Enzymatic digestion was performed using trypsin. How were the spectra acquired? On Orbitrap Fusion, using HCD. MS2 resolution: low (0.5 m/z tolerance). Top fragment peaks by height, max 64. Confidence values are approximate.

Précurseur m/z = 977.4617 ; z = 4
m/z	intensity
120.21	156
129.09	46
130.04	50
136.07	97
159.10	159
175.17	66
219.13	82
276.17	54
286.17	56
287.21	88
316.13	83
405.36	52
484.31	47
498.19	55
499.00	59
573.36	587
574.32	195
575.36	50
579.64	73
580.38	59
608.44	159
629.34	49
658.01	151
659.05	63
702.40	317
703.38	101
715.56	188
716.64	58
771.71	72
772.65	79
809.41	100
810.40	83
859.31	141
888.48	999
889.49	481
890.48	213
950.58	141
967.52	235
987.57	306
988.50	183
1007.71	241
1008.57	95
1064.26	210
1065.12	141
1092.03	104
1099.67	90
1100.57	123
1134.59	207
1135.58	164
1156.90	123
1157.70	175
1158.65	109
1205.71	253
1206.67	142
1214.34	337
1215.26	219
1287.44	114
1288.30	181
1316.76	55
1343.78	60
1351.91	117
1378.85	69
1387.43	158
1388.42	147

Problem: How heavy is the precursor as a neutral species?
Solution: The neutral mass is 3905.818 Da, from (m/z − 1.00728) × 4.

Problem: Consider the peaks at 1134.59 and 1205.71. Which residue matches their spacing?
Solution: A difference of 71.12 is observed; it matches alanine (A), residue mass 71.04.

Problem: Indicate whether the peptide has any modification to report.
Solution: The answer is no.

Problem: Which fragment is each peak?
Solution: 175.17 y1 | 573.36 y5 | 287.21 y5++ | 702.40 y6 | 888.48 y7 | 987.57 y8 | 1134.59 y9 | 1205.71 y10 | 809.41 b8 | 498.19 b9++ | 608.44 b11++ | 658.01 b12++ | 715.56 b13++ | 950.58 b17++ | 1007.71 b18++ | 1064.26 b19++ | 1099.67 b20++ | 1156.90 b21++ | 1214.34 b22++ | 1351.91 b24++ | 1387.43 b25++ | 1316.76 y11-NH3 | 967.52 a9 | 120.21 immonium F | 136.07 immonium Y | 159.10 immonium W | 574.32 y5 isotope | 703.38 y6 isotope | 889.49 y7 isotope | 988.50 y8 isotope | 1135.58 y9 isotope | 1206.67 y10 isotope

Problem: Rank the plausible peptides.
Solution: ARHAQGGMWYGVDINNENIADNFQAFVWEPAMVR [99%]